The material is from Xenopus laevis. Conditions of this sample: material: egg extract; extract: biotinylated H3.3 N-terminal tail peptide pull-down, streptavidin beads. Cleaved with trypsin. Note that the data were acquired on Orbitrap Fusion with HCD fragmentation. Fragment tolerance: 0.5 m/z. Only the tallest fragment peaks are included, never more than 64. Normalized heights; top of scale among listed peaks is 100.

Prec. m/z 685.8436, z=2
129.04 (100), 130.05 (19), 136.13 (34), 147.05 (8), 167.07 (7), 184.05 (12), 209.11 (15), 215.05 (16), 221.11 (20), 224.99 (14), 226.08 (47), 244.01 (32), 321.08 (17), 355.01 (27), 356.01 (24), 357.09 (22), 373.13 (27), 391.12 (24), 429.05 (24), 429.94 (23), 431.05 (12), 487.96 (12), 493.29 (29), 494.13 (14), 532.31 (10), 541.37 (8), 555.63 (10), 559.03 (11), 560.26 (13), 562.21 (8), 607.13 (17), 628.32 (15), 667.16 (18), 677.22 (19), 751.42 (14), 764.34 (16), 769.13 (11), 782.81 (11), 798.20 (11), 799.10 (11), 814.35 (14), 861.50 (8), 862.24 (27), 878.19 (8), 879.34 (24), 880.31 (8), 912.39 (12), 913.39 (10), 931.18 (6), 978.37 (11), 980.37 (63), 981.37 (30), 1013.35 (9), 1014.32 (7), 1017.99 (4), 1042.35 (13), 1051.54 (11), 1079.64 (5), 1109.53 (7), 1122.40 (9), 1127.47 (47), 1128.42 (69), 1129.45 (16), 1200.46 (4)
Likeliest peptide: DKFTDSAIATSSK
Match confidence: 99%
Mods: none | Theoretical neutral mass: 1369.6725 Da | Intensity explained: 43% | Bonds covered: 8 of 12 | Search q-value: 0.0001 | Protein match: Ataxin-2-like protein isoform X1 (atxn2l.S, A0A8J1M285) | Residues: 151-163 | Order not shown by the fragments: S6-I8, A9-T10
Fragment ions:
129.04 100 y1-H2O
130.05 19 n/a
136.13 34 n/a
147.05 8 y1
167.07 7 n/a
184.05 12 n/a
209.11 15 n/a
215.05 16 n/a
221.11 20 n/a
224.99 14 n/a
226.08 47 b2-H2O
244.01 32 b2
321.08 17 y3
355.01 27 n/a
356.01 24 n/a
357.09 22 n/a
373.13 27 b3-H2O
391.12 24 b3
429.05 24 n/a
429.94 23 n/a
431.05 12 n/a
487.96 12 n/a
493.29 29 y5
494.13 14 n/a
532.31 10 n/a
541.37 8 n/a
555.63 10 n/a
559.03 11 n/a
560.26 13 n/a
562.21 8 n/a
607.13 17 b5
628.32 15 y12 2+
667.16 18 n/a
677.22 19 n/a
751.42 14 n/a
764.34 16 y8
769.13 11 n/a
782.81 11 n/a
798.20 11 n/a
799.10 11 n/a
814.35 14 n/a
861.50 8 n/a
862.24 27 n/a
878.19 8 b8
879.34 24 y9
880.31 8 y9 isotope
912.39 12 n/a
913.39 10 n/a
931.18 6 n/a
978.37 11 n/a
980.37 63 y10
981.37 30 y10 isotope
1013.35 9 n/a
1014.32 7 n/a
1017.99 4 n/a
1042.35 13 n/a
1051.54 11 n/a
1079.64 5 n/a
1109.53 7 n/a
1122.40 9 n/a
1127.47 47 y11
1128.42 69 n/a
1129.45 16 n/a
1200.46 4 n/a